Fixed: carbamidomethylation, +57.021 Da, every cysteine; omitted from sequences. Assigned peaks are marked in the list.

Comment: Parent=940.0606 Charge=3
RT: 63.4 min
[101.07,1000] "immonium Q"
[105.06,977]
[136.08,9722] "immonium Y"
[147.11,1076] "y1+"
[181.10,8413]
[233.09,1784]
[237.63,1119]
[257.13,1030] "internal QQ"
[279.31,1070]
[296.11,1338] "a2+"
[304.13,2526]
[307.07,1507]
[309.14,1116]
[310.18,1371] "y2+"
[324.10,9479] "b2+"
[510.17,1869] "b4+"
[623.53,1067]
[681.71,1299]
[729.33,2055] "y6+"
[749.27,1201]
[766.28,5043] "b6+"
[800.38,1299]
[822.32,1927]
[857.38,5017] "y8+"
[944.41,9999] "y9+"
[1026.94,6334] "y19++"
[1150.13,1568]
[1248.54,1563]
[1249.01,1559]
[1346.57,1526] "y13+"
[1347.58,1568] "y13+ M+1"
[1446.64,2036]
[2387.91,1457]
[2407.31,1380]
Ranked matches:
  YCADQQPEN(+0.98)HEVDTSVSGAGCTTYK, probability 0.90
Molecular formula: C115H172N32O47S2
Monoisotopic mass: 2817.1494 Da
Precursor error: +3.7 ppm
Share of listed intensity explained: 63%
Backbone bonds with an ion: 9 of 24
Observed mass: 2817.160 Da
Residues the ladder does not order: Y1-C2, A3-D4, P7-V12, D13-V16, G18-A19, G20-T23

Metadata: The sample under study is from Homo sapiens. Digested with trypsin. Method used for fragmentation: HCD.